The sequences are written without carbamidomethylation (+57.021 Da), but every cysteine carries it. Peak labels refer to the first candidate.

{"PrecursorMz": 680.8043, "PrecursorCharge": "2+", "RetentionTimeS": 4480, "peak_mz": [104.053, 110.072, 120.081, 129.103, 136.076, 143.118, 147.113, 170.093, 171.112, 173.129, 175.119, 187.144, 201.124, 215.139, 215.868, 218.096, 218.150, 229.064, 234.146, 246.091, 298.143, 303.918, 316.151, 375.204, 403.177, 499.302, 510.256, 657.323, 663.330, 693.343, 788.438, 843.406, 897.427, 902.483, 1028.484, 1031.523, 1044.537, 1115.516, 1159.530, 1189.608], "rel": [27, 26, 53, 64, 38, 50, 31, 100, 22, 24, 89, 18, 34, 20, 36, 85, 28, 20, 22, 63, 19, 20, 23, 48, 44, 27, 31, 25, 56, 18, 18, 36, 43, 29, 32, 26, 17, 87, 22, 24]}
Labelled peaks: 1115.516 is y_9 | 218.096 is a_2 | 129.103 is y_1-H2O | 246.091 is b_2 | 120.081 is F immonium | 136.076 is Y immonium | 843.406 is y_6 | 201.124 is y_2-NH3 | 1028.484 is y_8 | 147.113 is y_1 | 510.256 is y_4 | 218.150 is y_2 | 104.053 is M immonium | 657.323 is y_5 | 229.064 is b_2-NH3
Top hit: NMSGQWFYEAK
Chance of being right: 99%
Other candidates: none found
Modifications: none; Calculated monoisotopic mass: 1359.5918 Da; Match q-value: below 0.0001; Protein's organism: Mus musculus; Neutral mass: 1359.594 Da; Order not shown by the fragments: N1-M2, G4-Q5, Y8-E9

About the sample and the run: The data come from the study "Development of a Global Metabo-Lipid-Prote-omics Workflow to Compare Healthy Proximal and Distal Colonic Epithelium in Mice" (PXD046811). The sample derives from Mus musculus. Sample conditions: genotype: wild type; health: healthy. Protein digestion was performed with trypsin. The spectra come from Q Exactive HF-X, and fragmentation was by HCD.